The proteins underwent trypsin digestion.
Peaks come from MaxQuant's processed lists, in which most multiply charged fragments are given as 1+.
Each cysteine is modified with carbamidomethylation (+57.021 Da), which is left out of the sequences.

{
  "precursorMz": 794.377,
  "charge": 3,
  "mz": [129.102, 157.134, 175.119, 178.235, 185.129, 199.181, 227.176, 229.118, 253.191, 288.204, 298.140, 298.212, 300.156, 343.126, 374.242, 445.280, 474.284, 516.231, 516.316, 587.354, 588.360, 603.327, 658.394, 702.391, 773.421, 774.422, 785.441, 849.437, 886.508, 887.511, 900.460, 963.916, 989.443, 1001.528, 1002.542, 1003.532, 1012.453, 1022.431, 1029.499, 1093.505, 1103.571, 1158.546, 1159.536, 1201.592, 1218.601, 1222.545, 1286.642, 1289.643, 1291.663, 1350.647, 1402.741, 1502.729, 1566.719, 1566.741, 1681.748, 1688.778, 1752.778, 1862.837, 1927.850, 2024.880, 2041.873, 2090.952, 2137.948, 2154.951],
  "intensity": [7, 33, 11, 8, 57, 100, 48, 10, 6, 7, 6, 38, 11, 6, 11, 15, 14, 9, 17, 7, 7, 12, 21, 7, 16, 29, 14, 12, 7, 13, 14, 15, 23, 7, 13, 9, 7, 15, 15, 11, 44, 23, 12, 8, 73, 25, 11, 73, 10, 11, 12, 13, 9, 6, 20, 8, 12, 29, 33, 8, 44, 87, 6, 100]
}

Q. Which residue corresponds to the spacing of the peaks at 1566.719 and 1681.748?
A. The residue matching the gap of 115.029 is aspartate (D), residue mass 115.027.

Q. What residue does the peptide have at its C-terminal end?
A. R (arginine).

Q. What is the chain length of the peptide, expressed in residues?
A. Peptide length = 20 residues.

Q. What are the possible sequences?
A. LILDSSADSEKEEDM(ox)VEWLR (confident)

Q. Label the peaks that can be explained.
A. 175.12: y1; 199.18: a2; 227.18: b2; 288.20: y2; 474.28: y3; 516.23: int EKEE; 603.33: y4; 702.39: y5; 849.44: y6; 900.46: y7-CH4SO; 963.92: y16²⁺; 1029.50: y8-CH4SO; 1093.51: y8; 1158.55: y9-CH4SO; 1222.55: y9; 1286.64: y10-CH4SO; 1350.65: y10; 1566.72: y12; 1681.75: y13; 1688.78: y14-CH4SO; 1752.78: y14; 1862.84: y16-CH4SO; 2041.87: y17; 2090.95: y18-CH4SO; 2137.95: y18-NH3; 2154.95: y18

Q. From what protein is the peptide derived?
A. Cullin-5 (SFRICE_001665, A0A2H1VHL8, Spodoptera frugiperda), residues 472 to 491 (not unique: other genes encoding it, 2).